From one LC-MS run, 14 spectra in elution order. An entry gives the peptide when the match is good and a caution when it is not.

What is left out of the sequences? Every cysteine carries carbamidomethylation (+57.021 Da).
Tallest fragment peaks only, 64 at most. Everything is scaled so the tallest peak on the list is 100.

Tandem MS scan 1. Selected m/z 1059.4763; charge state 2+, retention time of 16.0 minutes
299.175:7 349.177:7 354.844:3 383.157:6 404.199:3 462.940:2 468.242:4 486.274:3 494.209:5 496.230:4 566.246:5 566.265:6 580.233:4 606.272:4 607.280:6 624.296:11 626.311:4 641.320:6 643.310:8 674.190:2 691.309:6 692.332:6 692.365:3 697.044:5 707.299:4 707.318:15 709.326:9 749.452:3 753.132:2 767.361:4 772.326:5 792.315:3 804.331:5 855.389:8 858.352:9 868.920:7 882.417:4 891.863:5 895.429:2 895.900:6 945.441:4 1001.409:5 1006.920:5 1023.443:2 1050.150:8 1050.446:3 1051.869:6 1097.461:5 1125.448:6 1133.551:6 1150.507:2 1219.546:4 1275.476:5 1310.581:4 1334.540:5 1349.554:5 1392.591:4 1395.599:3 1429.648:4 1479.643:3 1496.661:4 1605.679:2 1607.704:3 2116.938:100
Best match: VDNALQS(-h2o)GNSQESVTEQDSK
How sure: 25%
Other possibilities: VDNALQSGNS(-h2o)QESVTEQDSK (10%)
The peaks do not settle the modification site.
Neutral mass: 2116.938 Da
Assignments (best match):
707.318 → y6
624.296 → b6-NH3
349.177 → y3
383.157 → b4-NH3
641.320 → b6
692.332 → b7-H2O
1334.540 → y12-NH3
496.230 → b5-NH3
606.272 → y5
1219.546 → y11-H2O
767.361 → b8
1150.507 → y10
1605.679 → y15
895.429 → y17^2

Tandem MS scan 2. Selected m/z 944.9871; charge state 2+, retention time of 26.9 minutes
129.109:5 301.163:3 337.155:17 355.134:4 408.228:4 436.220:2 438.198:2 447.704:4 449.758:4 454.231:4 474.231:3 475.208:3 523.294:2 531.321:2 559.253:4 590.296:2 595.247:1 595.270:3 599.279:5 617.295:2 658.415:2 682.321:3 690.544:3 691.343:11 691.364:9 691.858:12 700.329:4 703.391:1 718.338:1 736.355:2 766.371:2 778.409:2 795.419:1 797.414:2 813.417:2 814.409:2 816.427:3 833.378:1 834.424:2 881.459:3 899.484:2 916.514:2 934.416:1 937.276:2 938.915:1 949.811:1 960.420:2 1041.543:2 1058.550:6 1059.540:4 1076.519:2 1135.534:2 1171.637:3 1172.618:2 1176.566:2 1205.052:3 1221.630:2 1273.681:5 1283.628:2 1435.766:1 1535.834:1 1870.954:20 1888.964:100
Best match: EPQVYTLPP(ox)SRDELTK
How sure: 15%
Other possibilities: EPQVYTLP(ox)PSRDELTK (15%)
The peaks do not settle the modification site.
Neutral mass: 1887.960 Da
Assignments (best match):
1888.964 → precursor
337.155 → b3-H2O
691.343 → b12-H2O^2
1058.550 → y9
599.279 → b5-H2O
700.329 → b6-H2O
454.231 → b4
1171.637 → y10
617.295 → b5
813.417 → b7-H2O
436.220 → b4-H2O
718.338 → b6

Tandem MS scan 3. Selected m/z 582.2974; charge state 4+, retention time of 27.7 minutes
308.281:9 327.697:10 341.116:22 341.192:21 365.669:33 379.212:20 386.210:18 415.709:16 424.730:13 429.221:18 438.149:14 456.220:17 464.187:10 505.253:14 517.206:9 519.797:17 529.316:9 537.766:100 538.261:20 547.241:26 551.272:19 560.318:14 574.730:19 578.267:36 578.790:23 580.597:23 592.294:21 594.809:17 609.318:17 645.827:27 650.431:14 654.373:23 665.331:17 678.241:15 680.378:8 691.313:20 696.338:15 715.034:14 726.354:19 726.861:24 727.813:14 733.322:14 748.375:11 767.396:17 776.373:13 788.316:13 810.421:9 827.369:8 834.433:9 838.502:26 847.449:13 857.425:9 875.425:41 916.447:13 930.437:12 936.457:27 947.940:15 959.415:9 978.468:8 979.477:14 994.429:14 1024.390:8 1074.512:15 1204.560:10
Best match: GQPREPQ(-nh3)VYTLPPSREEMTK
How sure: 30%
Other possibilities: GQ(-nh3)PREPQVYTLPPSREEMTK (5%)
The peaks do not settle the modification site.
Neutral mass: 2325.160 Da
Assignments (best match):
537.766 → y9^2
875.425 → b8
726.861 → y12^2 iso1
341.192 → int PSR
726.354 → y12^2
429.221 → b8-H2O^2
665.331 → b6
767.396 → b14^2
1074.512 → y9
776.373 → b7
857.425 → b8-H2O

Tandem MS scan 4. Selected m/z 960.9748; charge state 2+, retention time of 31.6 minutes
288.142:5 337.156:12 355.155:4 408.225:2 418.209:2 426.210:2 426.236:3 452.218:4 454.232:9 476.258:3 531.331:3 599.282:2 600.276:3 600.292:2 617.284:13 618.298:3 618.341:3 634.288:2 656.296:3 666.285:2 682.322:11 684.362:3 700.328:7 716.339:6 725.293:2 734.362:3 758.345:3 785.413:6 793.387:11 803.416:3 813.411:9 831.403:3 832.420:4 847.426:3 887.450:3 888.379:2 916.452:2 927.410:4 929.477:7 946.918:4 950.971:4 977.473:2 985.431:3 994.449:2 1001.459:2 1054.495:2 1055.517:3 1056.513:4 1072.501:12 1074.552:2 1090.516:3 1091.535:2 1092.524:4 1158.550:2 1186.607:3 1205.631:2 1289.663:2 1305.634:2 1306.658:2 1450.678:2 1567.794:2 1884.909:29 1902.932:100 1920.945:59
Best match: EPQVYTLP(ox)PSREEMTK
How sure: 35%
Neutral mass: 1919.935 Da
Assignments:
1920.945 → precursor
617.284 → b5
1072.501 → y9-H2O
337.156 → b3-H2O
793.387 → y6
454.232 → b4
813.411 → b7-H2O
700.328 → b6-H2O
355.155 → b3
600.276 → b5-NH3
887.450 → y15-H2O^2
734.362 → y12^2
426.236 → a4
1090.516 → y9
599.282 → b5-H2O
1450.678 → y12-NH3
977.473 → y8

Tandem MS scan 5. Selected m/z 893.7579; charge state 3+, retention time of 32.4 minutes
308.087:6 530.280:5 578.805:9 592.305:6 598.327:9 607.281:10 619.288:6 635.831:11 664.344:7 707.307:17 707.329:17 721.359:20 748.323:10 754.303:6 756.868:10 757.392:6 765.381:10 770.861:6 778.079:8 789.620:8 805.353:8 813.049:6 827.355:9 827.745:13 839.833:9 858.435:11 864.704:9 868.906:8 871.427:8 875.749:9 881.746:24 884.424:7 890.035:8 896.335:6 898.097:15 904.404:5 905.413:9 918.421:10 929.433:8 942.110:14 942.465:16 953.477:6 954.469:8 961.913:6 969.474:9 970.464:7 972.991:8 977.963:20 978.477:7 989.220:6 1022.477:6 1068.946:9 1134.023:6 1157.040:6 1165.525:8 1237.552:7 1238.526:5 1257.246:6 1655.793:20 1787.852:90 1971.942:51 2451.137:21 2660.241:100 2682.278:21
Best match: VQ(deam)WKVDNALQSGNSQESVTEQDSK with an M+1 precursor
How sure: 85%
Theoretical neutral mass: 2677.2467 Da
Neutral mass: 2678.252 Da (M+1 peak)
Assignments:
1971.942 → b18
721.359 → b13^2
977.963 → b18-NH3^2
707.329 → y6
942.465 → b8
635.831 → b11^2
748.323 → y14^2
871.427 → b7
868.906 → y16^2
664.344 → b12^2
884.424 → b16-H2O^2
1237.552 → y11
619.288 → y11^2
592.305 → b10^2
757.392 → b6
1157.040 → b21-NH3^2
1022.477 → y9
904.404 → y17^2

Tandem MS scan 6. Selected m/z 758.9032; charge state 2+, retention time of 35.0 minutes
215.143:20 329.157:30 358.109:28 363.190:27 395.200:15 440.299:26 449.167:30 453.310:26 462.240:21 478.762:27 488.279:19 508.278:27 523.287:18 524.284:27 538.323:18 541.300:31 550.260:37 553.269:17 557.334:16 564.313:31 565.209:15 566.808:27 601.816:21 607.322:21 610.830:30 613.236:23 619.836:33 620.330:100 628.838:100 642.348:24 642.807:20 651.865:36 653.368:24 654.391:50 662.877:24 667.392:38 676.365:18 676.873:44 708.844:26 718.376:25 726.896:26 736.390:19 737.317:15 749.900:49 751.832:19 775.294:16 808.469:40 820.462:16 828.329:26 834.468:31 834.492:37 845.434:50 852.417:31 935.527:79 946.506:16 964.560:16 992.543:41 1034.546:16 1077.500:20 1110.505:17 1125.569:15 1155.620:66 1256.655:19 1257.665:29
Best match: LVARPEPATGYTLE
How sure: 70%
Neutral mass: 1515.792 Da
Assignments:
620.330 → b12-NH3^2
628.838 → b12^2
935.527 → b9
1155.620 → b11
749.900 → precursor-H2O^2
676.873 → b13-NH3^2
992.543 → b10
834.492 → b8
619.836 → b12-H2O^2
1257.665 → b12 iso1
440.299 → b4
1077.500 → y10
1256.655 → b12
676.365 → b13-H2O^2
964.560 → a10

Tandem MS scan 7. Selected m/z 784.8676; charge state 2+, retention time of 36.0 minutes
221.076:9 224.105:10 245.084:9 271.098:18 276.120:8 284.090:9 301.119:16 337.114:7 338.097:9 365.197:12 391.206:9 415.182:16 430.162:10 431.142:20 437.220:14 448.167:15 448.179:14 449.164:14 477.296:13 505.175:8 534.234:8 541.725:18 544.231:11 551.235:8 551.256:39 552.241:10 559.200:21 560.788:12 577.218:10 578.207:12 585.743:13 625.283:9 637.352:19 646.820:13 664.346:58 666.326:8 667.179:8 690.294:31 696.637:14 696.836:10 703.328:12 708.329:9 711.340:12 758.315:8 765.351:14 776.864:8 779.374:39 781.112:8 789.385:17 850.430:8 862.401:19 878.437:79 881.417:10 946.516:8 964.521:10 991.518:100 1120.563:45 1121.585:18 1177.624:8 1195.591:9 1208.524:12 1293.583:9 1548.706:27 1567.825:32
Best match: GGDMSKNVSQSQMAK with an M+1 precursor
How sure: 25%
Neutral mass: 1567.721 Da (M+1 peak)
Assignments:
878.437 → y8
1120.563 → y10
779.374 → y7
690.294 → b7
560.788 → y10^2

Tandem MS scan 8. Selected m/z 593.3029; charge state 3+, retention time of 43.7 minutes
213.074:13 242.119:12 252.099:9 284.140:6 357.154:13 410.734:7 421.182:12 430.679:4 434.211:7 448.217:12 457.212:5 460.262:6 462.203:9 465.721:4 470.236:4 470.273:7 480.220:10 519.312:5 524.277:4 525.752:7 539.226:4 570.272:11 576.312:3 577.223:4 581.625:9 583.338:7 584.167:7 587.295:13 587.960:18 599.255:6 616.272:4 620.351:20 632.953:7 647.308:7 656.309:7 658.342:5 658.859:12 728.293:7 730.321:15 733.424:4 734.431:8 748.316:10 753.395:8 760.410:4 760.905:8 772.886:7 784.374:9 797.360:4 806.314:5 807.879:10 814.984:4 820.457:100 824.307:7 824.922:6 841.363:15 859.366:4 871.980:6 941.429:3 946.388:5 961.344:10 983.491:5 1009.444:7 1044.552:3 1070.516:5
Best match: EEM(ox)T(-h2o)KNQVSLTCLVK
How sure: 30%
Other possibilities: EE(-h2o)M(ox)TKNQVSLTCLVK (5%)
The peaks do not settle the modification site.
Neutral mass: 1776.887 Da
Assignments (best match):
820.457 → y7
620.351 → y5
841.363 → b7-H2O
357.154 → b6-H2O^2
587.295 → precursor-H2O^3
421.182 → b7-H2O^2
807.879 → b14-NH3^2
462.203 → int SLTC
410.734 → y7^2
470.273 → int KNQV
824.922 → y14^2
460.262 → y8^2
599.255 → b5-H2O
760.410 → y13^2
859.366 → b7
733.424 → y6

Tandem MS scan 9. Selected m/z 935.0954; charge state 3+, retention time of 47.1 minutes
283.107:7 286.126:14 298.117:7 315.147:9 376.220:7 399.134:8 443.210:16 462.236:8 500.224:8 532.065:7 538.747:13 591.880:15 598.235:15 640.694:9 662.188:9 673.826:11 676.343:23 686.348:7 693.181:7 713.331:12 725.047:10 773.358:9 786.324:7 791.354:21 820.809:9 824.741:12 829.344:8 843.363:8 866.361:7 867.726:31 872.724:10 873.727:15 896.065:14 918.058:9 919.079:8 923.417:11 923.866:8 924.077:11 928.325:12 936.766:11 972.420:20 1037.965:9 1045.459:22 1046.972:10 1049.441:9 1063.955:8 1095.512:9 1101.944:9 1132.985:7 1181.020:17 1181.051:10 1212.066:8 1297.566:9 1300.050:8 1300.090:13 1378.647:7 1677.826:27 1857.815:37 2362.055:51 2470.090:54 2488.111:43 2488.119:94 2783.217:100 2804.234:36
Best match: WQQGNVFSCSVMHEALHN(deam)HYTQK with an M+1 precursor
How sure: 70%
Neutral mass: 2802.264 Da (M+1 peak)
Assignments:
2470.090 → y21-H2O
2488.111 → y21
1857.815 → b16-NH3
676.343 → y5
1045.459 → y17^2
791.354 → y6
443.210 → b3
1300.090 → y22-NH3^2
713.331 → b6
872.724 → y22^3
1095.512 → y9-NH3
315.147 → b2
773.358 → y6-H2O
1063.955 → b18^2
843.363 → b7-NH3
500.224 → b4
298.117 → b2-NH3
376.220 → y3
1378.647 → y11

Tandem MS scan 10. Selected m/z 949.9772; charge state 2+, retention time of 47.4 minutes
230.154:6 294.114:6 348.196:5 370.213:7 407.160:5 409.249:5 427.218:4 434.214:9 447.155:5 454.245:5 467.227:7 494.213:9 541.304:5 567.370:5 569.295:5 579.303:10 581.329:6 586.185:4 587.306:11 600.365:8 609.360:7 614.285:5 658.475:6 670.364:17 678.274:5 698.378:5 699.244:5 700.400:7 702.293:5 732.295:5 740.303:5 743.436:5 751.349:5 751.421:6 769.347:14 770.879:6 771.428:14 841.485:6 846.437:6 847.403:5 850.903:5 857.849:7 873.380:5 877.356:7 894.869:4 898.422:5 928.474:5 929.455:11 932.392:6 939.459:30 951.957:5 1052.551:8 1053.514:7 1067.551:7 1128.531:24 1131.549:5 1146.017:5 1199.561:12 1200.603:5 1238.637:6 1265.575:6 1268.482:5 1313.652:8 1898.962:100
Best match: ALAIYEGQLGPDNPNVAR with an M+1 precursor
How sure: 35%
Neutral mass: 1897.940 Da (M+1 peak)
Assignments:
939.459 → y9
670.364 → y6
1052.551 → y10
846.437 → b8

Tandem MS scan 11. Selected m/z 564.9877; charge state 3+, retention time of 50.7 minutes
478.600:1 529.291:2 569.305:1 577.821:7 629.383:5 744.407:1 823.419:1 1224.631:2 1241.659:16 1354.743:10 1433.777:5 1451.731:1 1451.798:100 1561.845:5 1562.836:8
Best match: none found
Neutral mass: 1691.941 Da

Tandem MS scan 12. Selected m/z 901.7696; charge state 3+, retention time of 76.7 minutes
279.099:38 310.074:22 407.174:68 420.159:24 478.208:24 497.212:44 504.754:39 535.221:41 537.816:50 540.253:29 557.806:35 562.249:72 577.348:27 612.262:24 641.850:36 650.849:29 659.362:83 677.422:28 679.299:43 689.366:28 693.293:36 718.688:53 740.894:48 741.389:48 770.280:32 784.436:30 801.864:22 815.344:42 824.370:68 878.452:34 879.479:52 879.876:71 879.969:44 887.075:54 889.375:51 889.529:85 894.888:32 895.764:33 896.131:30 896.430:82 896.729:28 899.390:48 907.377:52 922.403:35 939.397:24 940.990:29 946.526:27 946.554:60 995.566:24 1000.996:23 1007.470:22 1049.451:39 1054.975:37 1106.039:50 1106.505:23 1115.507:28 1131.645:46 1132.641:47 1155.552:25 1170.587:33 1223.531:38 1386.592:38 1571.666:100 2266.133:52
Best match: unknown
Neutral mass: 2702.287 Da

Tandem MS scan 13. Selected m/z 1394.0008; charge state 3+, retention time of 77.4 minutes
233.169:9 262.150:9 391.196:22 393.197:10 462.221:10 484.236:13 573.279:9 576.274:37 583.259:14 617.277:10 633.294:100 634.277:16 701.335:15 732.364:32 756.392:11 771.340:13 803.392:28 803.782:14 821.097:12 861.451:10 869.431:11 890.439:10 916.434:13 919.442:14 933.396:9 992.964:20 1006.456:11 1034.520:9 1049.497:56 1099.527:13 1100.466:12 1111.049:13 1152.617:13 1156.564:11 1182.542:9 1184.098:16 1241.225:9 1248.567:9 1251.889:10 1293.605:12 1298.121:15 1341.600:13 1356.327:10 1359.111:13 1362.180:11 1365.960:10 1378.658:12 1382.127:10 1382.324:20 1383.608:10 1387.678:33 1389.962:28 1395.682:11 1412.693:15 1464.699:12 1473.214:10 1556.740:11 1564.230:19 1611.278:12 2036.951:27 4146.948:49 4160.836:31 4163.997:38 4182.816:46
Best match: unidentified
Neutral mass: 4178.981 Da

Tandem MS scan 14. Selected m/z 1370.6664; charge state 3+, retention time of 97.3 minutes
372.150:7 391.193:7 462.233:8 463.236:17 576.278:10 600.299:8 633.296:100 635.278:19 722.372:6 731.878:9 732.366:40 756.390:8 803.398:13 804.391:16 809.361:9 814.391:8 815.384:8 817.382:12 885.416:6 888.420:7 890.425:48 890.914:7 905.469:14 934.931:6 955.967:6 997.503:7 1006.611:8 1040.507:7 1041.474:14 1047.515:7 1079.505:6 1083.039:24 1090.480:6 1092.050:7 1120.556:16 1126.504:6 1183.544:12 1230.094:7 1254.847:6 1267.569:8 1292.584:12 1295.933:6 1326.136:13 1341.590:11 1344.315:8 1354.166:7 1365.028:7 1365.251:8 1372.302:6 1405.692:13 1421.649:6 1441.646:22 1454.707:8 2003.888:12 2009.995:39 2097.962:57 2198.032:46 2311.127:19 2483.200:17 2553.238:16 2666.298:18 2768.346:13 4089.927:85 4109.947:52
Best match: no confident match
Neutral mass: 4108.977 Da

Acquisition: Enzymatic digestion was performed using trypsin. Acquired on Q Exactive.